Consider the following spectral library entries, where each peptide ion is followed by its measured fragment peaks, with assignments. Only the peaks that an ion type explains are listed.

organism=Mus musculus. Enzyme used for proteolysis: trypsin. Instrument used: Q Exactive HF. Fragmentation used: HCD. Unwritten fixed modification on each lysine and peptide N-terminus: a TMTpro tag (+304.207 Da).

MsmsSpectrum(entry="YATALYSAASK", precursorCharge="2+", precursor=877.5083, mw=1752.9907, peaks=[(1286.732, 10, "y10"), (1216.659, 31, "b9"), (1127.608, 40, "b8-H2O"), (1074.580, 33, "b7"), (1056.571, 13, "b7-H2O"), (1043.609, 17, "y7"), (987.554, 47, "b6"), (930.528, 52, "y6"), (824.487, 80, "b5"), (767.463, 53, "y5"), (711.404, 83, "b4"), (693.392, 15, "b4-H2O"), (680.431, 32, "y4"), (640.368, 53, "b3"), (609.392, 55, "y3"), (539.317, 62, "b2"), (538.356, 50, "y2"), (468.280, 100, "b1"), (451.321, 93, "y1"), (440.286, 36, "a1"), (305.214, 77, "intact tag"), (136.076, 10, "imm(Y)")])
Estimated confidence: 99%